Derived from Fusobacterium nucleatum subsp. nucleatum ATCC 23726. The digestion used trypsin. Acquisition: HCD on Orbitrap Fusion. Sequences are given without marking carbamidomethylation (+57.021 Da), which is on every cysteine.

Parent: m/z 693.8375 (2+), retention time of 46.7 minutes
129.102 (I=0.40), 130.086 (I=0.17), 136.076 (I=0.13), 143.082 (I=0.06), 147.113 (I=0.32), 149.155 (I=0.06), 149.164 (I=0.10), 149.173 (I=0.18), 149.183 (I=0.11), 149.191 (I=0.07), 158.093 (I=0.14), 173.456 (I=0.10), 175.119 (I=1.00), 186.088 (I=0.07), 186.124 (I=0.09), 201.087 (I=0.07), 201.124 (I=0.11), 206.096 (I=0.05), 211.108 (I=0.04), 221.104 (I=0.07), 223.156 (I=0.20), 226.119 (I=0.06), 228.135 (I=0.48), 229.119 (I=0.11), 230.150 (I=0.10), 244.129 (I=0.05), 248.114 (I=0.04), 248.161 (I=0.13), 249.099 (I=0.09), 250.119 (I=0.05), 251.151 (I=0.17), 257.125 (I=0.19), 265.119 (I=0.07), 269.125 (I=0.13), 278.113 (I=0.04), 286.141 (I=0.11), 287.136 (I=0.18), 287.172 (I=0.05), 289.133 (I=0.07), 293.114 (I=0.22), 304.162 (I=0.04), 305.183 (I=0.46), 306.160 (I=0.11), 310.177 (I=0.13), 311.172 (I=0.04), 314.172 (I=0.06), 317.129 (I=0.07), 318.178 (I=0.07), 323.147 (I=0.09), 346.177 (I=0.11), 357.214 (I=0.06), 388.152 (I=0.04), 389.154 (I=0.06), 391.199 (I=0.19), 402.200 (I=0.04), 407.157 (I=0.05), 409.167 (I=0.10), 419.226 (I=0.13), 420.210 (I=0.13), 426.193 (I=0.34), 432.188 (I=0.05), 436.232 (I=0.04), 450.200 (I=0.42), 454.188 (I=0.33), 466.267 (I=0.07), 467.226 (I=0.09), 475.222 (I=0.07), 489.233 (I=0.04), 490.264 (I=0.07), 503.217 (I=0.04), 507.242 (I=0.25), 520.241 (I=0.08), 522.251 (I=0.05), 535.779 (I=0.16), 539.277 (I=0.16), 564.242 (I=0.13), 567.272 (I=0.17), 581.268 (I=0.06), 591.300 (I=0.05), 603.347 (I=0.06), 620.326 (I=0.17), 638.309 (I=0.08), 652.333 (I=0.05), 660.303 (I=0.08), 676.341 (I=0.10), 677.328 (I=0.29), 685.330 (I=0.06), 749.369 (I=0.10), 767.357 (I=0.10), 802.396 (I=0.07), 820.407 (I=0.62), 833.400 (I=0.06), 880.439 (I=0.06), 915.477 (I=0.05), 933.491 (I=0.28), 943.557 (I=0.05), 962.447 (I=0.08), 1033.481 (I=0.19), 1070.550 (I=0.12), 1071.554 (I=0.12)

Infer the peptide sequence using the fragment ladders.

For precursor m/z 693.8375 and charge 2+: neutral mass 1385.660 Da.

y ions, from the C-terminus, starting at water plus a proton (19.018):
y1 147.113: +128.095 = K
y2 248.161: +101.048 = T
y3 305.183: +57.022 = G
y4 420.210: +115.027 = D
y5 507.242: +87.032 = S
y6 620.326: +113.084 = L/I
y7 749.369: +129.043 = E
y8 820.407: +71.038 = A
y9 933.491: +113.084 = L/I
y10 1070.550: +137.059 = H
Delta (MH+ - last y): 316.12 = a gap that could be C(+57.02) + R

b series, N-terminal end first, starting from the mass of a proton (1.007):
b? 317.129: +316.122 = a gap that could be C(+57.02) + R
b? 454.188: +137.059 = H
b? 567.272: +113.084 = L/I
b? 638.309: +71.037 = A
b? 767.357: +129.048 = E
b? 880.439: +113.082 = L/I

From these steps alone: <316.122>HLAELSDGTK. Read L as L or I.

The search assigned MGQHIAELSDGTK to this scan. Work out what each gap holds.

316.122: MGQ, 316.121 by calculation
The peptide's calculated mass is 1385.661 Da.

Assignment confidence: confident, 99%
Interpreted peaks: 129.102 [y1-H2O], 130.086 [y1-NH3], 147.113 [y1], 230.150 [y2-H2O], 248.161 [y2], 287.172 [y3-H2O], 289.133 [a3], 305.183 [y3], 314.172 [int IAE], 317.129 [b3], 323.147 [int GQH], 402.200 [y4-H2O], 420.210 [y4], 426.193 [a4], 436.232 [int GQHI], 454.188 [b4], 489.233 [y5-H2O], 507.242 [y5], 535.779 [y10++], 539.277 [a5], 567.272 [b5], 591.300 [y11-NH3++], 620.326 [y6], 638.309 [b6], 685.330 [precursor-NH3++], 749.369 [y7], 767.357 [b7], 802.396 [y8-H2O], 820.407 [y8], 880.439 [b8], 915.477 [y9-H2O], 933.491 [y9], 1070.550 [y10], 1071.554 [y10 iso1]